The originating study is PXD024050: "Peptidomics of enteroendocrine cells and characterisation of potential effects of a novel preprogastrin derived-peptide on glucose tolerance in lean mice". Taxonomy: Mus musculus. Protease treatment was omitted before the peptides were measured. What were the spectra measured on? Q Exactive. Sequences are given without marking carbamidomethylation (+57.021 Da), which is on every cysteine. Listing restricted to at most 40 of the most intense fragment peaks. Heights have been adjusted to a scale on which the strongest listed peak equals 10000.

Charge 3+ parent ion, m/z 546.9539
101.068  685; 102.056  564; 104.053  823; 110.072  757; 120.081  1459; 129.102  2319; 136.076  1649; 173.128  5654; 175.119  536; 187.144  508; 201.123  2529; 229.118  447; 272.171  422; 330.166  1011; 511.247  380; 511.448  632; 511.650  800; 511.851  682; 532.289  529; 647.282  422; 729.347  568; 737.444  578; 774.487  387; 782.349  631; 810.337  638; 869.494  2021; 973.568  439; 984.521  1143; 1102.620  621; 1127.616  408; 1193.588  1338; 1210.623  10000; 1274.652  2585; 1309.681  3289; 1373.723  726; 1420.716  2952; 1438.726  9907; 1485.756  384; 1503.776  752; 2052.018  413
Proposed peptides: {"TVEVPEDEVVRNPR": 0.99}
Elemental formula: C69H115N21O25
Error: +1.6 ppm
Cleavages seen: 7 of 13
From protein: Protein LYRIC (Mtdh, Q80WJ7)
Precursor neutral mass: 1637.840 Da
What each peak is:
y10: 1210.62
y12: 1438.73
a2: 173.13
y11: 1309.68
y12-H2O: 1420.72
b2: 201.12
y7: 869.49
y10-NH3: 1193.59
y8: 984.52
b3: 330.17
imm E: 102.06
y1: 175.12
internal VE: 229.12
y2: 272.17